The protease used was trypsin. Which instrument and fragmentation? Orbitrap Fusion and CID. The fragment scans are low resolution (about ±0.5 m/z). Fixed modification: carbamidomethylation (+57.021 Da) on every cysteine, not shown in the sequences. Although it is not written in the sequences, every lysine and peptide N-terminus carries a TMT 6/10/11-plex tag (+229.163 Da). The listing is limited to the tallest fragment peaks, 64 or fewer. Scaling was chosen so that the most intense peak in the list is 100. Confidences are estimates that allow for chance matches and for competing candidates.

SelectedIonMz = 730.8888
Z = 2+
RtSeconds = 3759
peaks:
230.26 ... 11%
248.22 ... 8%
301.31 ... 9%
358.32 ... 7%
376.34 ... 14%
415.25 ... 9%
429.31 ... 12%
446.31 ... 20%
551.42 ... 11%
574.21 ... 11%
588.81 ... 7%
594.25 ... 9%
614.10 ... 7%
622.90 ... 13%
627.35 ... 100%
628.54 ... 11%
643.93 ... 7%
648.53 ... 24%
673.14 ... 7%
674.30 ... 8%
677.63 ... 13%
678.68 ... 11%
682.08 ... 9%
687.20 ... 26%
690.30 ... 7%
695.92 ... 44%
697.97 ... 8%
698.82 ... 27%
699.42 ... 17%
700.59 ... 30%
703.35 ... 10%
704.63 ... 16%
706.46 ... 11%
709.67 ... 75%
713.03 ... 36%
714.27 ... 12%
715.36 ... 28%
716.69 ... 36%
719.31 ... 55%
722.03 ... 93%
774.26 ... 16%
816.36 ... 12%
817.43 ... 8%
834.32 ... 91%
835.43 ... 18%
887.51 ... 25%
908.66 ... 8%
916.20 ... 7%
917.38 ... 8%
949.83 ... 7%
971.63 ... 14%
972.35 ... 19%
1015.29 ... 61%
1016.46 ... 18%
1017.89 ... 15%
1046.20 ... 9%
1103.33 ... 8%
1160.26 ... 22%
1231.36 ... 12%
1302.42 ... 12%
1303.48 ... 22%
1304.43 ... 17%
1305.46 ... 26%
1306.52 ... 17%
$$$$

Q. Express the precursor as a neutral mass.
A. 1459.763 Da, where the mass equals 2 times (m/z − 1.00728).

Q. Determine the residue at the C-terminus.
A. That is arginine (R).

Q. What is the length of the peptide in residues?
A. Residues: 12.

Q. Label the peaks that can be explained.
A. 446.31 y4, 574.21 y5 +Q, 687.20 y6 +L, 834.32 y7 +F, 1046.20 y9 +PD, 1103.33 y10 +G, 1160.26 y11 +G, 301.31 b1 +A, 358.32 b2 +G, 415.25 b3 +G, 627.35 b5 +PD, 774.26 b6 +F, 887.51 b7 +L, 1015.29 b8 +Q, 816.36 y7-H2O, 722.03 precursor-H2O^2, 628.54 b5 iso1, 835.43 y7 iso1, 1016.46 b8 iso1

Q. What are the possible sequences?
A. AGGPDFLQPSSR
Probability: 99%